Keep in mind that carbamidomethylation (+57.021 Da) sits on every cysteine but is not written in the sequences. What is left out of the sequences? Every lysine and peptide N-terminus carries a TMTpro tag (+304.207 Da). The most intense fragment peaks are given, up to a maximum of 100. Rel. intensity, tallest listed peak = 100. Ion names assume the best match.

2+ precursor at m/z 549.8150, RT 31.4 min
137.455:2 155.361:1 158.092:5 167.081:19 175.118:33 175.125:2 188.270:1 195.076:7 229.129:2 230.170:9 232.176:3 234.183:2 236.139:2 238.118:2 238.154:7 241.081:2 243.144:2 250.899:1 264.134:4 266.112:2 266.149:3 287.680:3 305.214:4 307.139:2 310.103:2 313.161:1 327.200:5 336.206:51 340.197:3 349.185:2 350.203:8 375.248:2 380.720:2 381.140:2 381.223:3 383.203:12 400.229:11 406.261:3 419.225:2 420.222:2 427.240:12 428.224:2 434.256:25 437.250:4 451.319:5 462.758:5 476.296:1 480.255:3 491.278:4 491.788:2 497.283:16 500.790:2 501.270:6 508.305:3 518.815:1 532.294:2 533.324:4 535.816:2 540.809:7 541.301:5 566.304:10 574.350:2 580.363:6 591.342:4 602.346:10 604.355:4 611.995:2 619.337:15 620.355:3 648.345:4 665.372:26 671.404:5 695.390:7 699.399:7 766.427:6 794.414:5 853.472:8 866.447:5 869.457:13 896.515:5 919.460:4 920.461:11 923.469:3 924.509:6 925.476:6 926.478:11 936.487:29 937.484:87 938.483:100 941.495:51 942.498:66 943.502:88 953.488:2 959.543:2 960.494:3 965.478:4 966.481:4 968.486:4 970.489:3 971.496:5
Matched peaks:
158.092 → y1-NH3
175.118 → y1
229.129 → y2-NH3
264.134 → int. S(-h2o)PP
266.149 → int. VS(-h2o)P
305.214 → whole tag
383.203 → y4-NH3
400.229 → y4
406.261 → a1
434.256 → b1
480.255 → y5-NH3
497.283 → y5
533.324 → b2
540.809 → prec-H2O++
541.301 → prec-NH3++
566.304 → y6
574.350 → a3
602.346 → b3
648.345 → y7-NH3
665.372 → y7
671.404 → a4
699.399 → b4
853.472 → b6
896.515 → a7
924.509 → b7
Assignment: EVS(-h2o)PPGAR (high, 90%)
Modifications: dehydration on S3
Monoisotopic mass: 1097.6154 Da
Precursor error: +0.0 ppm
Matched intensity: 22%
Bond coverage: 6 of 7
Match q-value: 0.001
Measured neutral mass: 1097.615 Da

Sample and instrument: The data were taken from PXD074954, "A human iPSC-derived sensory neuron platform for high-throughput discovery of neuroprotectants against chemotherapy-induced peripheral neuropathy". The sample was taken from Homo sapiens. Experimental condition: run type: fraction series; extract: Fe-NTA phosphopeptide enrichment; fraction: 7. The proteins had been digested by trypsin. Acquisition details: instrument Orbitrap Ascend, fragmentation HCD.